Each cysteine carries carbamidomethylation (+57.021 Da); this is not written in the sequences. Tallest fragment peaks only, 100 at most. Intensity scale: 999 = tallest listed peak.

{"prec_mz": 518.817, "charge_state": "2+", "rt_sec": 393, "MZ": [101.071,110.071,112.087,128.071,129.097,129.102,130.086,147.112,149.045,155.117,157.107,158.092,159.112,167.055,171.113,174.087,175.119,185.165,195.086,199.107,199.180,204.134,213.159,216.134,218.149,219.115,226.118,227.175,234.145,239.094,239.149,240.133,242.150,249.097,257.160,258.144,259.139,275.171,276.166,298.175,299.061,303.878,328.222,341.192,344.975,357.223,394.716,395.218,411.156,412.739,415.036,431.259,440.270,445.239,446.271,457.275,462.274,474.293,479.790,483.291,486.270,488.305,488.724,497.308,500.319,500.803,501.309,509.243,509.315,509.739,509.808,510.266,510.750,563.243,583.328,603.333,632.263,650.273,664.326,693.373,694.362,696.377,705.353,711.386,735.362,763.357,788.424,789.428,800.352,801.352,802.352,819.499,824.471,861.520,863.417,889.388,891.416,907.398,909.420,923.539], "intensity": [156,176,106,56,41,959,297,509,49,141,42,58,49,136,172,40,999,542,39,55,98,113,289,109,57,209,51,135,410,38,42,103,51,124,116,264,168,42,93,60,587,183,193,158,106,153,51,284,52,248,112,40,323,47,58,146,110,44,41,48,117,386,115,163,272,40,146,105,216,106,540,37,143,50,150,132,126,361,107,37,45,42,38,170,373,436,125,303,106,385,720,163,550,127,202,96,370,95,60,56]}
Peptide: IVLQNKHGK
Probability: 0.99
Modifications: none
Formula: C46H81N15O12
Calculated monoisotopic mass: 1035.6189 Da
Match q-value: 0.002
Protein match: Titin (TTN, Q8WZ42)
Protein positions: 13996-14004
Measured neutral mass: 1035.619 Da
Stretches of unproven order: N5-K6
Labelled peaks:
  147.112 y1
  204.134 y2
  341.192 y3
  583.328 y5
  711.386 y6
  824.471 y7
  412.739 y7^2+
  923.539 y8
  462.274 y8^2+
  213.159 b2
  129.102 y1-H2O
  130.086 y1-NH3
  694.362 y6-NH3
  185.165 a2
  509.808 precursor-H2O^2+
  101.071 imm(Q)
  110.071 imm(H)

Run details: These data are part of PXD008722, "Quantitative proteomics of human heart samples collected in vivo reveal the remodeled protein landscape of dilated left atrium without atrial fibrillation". The sample material stems from Homo sapiens. Conditions of this sample: material: right atrium biopsy; clinical group: mitral valve regurgitation; fraction: 4. The protein sample was treated with trypsin for digestion. Spectra from Q Exactive, fragmentation method HCD.